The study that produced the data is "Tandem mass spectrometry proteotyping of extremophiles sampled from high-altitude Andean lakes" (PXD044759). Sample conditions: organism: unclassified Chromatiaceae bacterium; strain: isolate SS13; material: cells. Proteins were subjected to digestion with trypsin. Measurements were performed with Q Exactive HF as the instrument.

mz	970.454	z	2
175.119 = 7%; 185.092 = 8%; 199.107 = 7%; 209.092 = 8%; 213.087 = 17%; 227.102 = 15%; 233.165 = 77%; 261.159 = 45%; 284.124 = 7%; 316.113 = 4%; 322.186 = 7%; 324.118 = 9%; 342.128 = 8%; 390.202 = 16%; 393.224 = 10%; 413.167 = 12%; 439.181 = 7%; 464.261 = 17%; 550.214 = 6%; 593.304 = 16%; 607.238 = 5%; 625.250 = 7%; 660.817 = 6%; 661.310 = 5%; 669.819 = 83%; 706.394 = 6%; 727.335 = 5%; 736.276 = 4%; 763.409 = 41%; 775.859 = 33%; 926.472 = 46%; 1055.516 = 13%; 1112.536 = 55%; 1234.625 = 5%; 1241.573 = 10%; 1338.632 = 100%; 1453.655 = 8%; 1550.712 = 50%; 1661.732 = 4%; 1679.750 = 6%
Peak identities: y1+ +R (175.12), y2+ +F (322.19), y3+ +A (393.22), y4+ +A (464.26), y5+ +E (593.30), y6+ +L (706.39), y7+ +G (763.41), y8+ +Y (926.47), y9+ +E (1055.52), y10+ +G (1112.54), y11+ +E (1241.57), y12+ +P (1338.63), y12++ (669.82), y13+ +D (1453.66), y13++ (727.34), y14+ +P (1550.71), y14++ (775.86), y15+ +E (1679.75), b2+ +FI (261.16), b3+ +E (390.20), y12-H2O++ (660.82), y12-NH3++ (661.31), y15-H2O+ (1661.73), a2+ (233.17), int PD-CO (185.09), int EP-CO (199.11), int EP-H2O (209.09), int PD (213.09), int EP (227.10), int PEG (284.12), int EGE (316.11), int EPD-H2O (324.12), int EPD (342.13), int PEGE (413.17), int EPDP (439.18), int PDPEGE (625.25)
Proposed peptide: FIEPDPEGEYGLEAAFR - 99%
Modified residues: none | Elemental formula: C89H126N20O29 | Calculated monoisotopic mass: 1938.9000 Da | Intensity explained: 97% | Cleavages seen: 15 of 16 | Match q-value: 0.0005 | Neutral mass: 1938.893 Da | Order not fixed by the main ion series: F1-I2